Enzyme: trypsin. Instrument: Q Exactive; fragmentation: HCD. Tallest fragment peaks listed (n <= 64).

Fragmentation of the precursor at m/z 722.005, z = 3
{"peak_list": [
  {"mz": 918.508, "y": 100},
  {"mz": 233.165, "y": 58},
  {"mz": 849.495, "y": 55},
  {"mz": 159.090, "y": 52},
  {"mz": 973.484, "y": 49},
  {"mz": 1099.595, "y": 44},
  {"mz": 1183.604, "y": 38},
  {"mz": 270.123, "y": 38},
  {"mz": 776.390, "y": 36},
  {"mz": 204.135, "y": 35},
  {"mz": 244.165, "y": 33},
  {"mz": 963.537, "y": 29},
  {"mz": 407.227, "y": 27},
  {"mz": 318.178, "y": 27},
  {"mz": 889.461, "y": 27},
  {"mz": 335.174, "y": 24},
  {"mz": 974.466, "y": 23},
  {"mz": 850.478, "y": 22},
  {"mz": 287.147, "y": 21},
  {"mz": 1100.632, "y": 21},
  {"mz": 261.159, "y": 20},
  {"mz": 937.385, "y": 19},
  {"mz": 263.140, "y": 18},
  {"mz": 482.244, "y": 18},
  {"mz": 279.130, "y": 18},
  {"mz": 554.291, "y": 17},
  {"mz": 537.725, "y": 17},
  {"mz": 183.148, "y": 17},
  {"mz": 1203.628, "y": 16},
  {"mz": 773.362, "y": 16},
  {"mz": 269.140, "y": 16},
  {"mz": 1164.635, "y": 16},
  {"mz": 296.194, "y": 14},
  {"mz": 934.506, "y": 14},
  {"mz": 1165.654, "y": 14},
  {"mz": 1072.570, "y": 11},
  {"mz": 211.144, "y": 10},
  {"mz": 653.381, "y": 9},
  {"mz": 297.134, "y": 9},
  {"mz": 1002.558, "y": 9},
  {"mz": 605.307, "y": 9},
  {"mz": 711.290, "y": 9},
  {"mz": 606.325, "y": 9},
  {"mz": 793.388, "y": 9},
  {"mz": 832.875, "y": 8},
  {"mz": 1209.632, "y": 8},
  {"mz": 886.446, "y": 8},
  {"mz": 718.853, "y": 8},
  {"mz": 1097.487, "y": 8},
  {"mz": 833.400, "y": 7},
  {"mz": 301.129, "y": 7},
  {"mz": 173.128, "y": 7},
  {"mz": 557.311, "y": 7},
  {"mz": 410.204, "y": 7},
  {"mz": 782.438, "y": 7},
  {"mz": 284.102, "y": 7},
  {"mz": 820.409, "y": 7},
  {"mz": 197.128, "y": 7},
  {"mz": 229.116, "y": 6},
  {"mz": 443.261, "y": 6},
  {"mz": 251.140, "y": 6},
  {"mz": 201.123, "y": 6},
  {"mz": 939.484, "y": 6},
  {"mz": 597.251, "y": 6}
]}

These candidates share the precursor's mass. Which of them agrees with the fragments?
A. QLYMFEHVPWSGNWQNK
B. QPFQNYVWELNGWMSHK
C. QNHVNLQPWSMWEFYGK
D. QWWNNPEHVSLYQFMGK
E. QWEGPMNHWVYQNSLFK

Option D. Matched b and y ions: 2 for A, 0 for B, 1 for C, 9 for D and 1 for E.

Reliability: confident, 99%
Labelled peaks: 204.135 (y2), 335.174 (y3), 482.244 (y4), 773.362 (y6), 886.446 (y7), 973.484 (y8), 1072.570 (y9), 1209.632 (y10), 605.307 (y10++), 297.134 (b2-H2O), 597.251 (b4-H2O), 711.290 (b5-H2O), 937.385 (b7-H2O), 537.725 (b8-H2O++), 832.875 (b13-H2O++), 287.147 (a2), 159.090 (immonium W)